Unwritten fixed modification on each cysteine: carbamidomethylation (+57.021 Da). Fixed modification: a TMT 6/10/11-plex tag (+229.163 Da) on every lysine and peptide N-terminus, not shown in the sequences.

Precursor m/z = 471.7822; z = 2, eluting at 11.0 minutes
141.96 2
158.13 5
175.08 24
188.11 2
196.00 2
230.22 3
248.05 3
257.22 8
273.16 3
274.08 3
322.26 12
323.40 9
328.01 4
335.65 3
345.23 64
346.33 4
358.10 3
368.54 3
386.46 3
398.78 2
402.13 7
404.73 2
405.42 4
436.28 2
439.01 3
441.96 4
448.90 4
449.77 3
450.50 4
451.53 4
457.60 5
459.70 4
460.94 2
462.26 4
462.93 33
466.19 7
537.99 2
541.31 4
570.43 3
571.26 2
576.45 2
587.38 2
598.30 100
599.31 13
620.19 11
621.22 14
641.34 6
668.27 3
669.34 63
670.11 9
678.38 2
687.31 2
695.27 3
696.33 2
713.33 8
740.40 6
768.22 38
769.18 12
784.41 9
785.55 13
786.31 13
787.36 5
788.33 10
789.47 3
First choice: DGPVAVR (confidence 80%); alternatively something unlisted (confidence 20%)
Neutral mass: 941.550 Da
Ions assigned: 158.13 is y1-NH3+, 175.08 is y1+, 257.22 is y2-NH3+, 345.23 is y3+, 402.13 is b2+, 462.93 is parent-H2O++, 541.31 is y5+, 598.30 is y6+, 599.31 is y6+ isotope, 641.34 is a5+, 669.34 is b5+, 740.40 is a6+, 768.22 is b6+, 769.18 is b6+ isotope

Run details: Organisms in this study: Homo sapiens and Mus musculus. The sample: material: sorted blood reticulocytes; method: TMT multiplexed, SPS-MS3 with FAIMS; fraction: BPRP fraction 07. Proteins were digested with trypsin. Fragmentation was done with CID. Fragments were measured at unit resolution, so match them within 0.5 m/z.